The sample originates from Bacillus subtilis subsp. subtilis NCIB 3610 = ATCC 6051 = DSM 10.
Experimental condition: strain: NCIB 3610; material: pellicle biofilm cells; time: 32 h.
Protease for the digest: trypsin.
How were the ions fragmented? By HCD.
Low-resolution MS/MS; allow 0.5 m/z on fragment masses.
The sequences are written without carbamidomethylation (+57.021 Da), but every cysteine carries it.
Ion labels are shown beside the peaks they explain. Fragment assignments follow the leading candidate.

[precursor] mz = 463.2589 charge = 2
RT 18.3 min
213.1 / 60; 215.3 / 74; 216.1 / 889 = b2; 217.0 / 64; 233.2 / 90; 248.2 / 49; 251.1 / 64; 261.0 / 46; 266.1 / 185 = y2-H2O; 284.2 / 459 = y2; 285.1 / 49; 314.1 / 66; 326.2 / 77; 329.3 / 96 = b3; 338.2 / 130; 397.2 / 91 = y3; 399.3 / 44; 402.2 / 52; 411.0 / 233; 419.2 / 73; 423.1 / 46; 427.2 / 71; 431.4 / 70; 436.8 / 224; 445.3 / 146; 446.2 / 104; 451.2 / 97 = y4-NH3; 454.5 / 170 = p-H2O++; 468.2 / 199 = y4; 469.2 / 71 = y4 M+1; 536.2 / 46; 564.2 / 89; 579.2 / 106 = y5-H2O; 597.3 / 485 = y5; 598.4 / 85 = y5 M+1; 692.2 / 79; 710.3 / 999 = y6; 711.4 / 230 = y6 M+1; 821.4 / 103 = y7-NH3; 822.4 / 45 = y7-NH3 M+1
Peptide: SQIEAIHK
Confidence in the match: 0.99
Mods: none
Formula: C40H68N12O13
Calculated mass: 924.5029 Da
Precursor error: +0.4 ppm
Backbone bonds with an ion: 5 of 7
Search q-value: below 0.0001
Source protein: Putative cysteine ligase BshC (bshC, P55342)
Location: 431-438
Organism: Bacillus subtilis
Observed mass: 924.503 Da
Stretches of unproven order: S1-Q2, H7-K8